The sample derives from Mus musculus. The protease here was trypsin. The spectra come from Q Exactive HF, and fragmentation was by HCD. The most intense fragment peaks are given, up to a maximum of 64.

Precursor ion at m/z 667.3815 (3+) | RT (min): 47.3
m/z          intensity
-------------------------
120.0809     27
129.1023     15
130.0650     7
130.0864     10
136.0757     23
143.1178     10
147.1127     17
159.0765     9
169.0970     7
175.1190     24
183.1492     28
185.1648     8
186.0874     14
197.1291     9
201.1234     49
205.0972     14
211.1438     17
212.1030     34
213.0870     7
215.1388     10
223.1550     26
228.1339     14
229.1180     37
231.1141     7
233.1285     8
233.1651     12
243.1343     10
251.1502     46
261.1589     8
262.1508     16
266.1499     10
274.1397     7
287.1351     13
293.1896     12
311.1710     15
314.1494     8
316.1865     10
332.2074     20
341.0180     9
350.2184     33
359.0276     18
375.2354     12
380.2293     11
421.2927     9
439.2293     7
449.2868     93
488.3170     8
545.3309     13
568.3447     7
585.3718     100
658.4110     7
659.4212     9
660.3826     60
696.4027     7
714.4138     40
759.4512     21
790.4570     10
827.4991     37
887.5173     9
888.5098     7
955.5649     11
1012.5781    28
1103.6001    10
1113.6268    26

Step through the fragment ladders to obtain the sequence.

The precursor ion (m/z 667.3815, charge 3+) has a neutral mass of 1999.123 Da.

y ladder (C-terminus first), start = water + proton (19.018):
y1 175.1190: +156.1012 = R
y2 262.1508: +87.0318 = S
y3 375.2354: +113.0846 = L/I
y4 488.3170: +113.0816 = L/I
y5 585.3718: +97.0548 = P
y6 714.4138: +129.0420 = E
y7 827.4991: +113.0853 = L/I
y8 955.5649: +128.0658 = Q
y9 1012.5781: +57.0132 = G
y10 1113.6268: +101.0487 = T
From the final y ion to the whole peptide (MH+): 886.50 = a gap (residues unknown)

b series, read from the N-terminus, starting from a proton (1.007):
b2 251.1502: +250.1429 = a gap consistent with H + L/I
b3 350.2184: +99.0682 = V
b4 449.2868: +99.0684 = V
b6 660.3826: +211.0958 = a gap consistent with N + P
b7 759.4512: +99.0686 = V
b8 887.5173: +128.0661 = Q

What the steps support is <250.1429>VV<211.0958>VQTGQLEPLLSR; they leave the rest open. Any L could be I.

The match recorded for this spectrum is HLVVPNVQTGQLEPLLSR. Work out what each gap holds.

250.1429 Da is HL, whose residues add up to 250.143.
211.0958 Da is PN, whose residues add up to 211.096.
Calculated mass 1999.121 Da; observed 1999.123 Da.

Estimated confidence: 0.99
Interpreted peaks: 159.0765 = int(TG); 175.1190 = y1; 183.1492 = int(PL-CO); 186.0874 = int(GQ); 197.1291 = int(VP); 201.1234 = int(LS); 211.1438 = int(PL); 212.1030 = int(PN); 215.1388 = int(LE-CO); 223.1550 = a2; 228.1339 = int(VQ); 243.1343 = int(LE); 251.1502 = b2; 262.1508 = y2; 287.1351 = int(QTG); 293.1896 = y5 2+; 311.1710 = int(VPN); 332.2074 = b3-H2O; 350.2184 = b3; 375.2354 = y3; 380.2293 = b7 2+; 421.2927 = a4; 439.2293 = int(PNVQ); 449.2868 = b4; 488.3170 = y4; 568.3447 = y5-NH3; 585.3718 = y5; 660.3826 = b6; 696.4027 = y6-H2O; 714.4138 = y6; 759.4512 = b7; 827.4991 = y7; 887.5173 = b8; 955.5649 = y8; 1012.5781 = y9; 1113.6268 = y10